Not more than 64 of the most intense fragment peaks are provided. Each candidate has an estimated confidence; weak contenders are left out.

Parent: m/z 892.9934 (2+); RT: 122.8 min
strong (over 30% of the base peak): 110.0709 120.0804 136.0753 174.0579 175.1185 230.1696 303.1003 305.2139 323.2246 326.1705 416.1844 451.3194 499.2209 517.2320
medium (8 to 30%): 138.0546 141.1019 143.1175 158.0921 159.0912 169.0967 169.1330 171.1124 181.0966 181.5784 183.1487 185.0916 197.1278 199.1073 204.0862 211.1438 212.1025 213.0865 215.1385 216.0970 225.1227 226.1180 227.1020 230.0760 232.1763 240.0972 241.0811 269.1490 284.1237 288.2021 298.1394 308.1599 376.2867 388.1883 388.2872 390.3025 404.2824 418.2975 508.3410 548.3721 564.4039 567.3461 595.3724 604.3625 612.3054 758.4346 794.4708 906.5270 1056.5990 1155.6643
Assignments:
ion	m/z
imm. Y	136.0753
b1+	174.0579
b2+	303.1003
cleaved tag	305.2139
a3+	388.1883
b3+	416.1844
y1+	451.3194
b4-H2O+	499.2209
y2+	508.3410
b4+	517.2320
y3+	595.3724
b5-H2O+	612.3054
y4+	758.4346
y7+	1056.5990
y8+	1155.6643
Assignment: [Acetyl]-MELTLVGLQYSGK[TMTpro]
Certainty: very strong, 99%
PTMs: acetylation on the N-terminus and a TMTpro tag on K13
Formula: C74[13C]7H134N16[15N]2O24S
Calculated mass: 1783.9715 Da
Intensity explained: 42%
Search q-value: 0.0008
Observed mass: 1783.972 Da
Residues whose order the peaks leave open: G7-Q9

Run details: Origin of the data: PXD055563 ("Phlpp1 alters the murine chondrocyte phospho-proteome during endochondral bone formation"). The sample originates from Mus musculus. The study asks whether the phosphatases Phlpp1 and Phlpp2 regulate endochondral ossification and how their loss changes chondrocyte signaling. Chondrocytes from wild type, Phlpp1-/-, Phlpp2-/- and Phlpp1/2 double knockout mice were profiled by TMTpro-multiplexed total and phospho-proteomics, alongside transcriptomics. Sample conditions: material: chondrocytes; extract: total protein (unenriched); fraction: 09. Protease for the digest: trypsin. Instrument of acquisition: Orbitrap Fusion Lumos.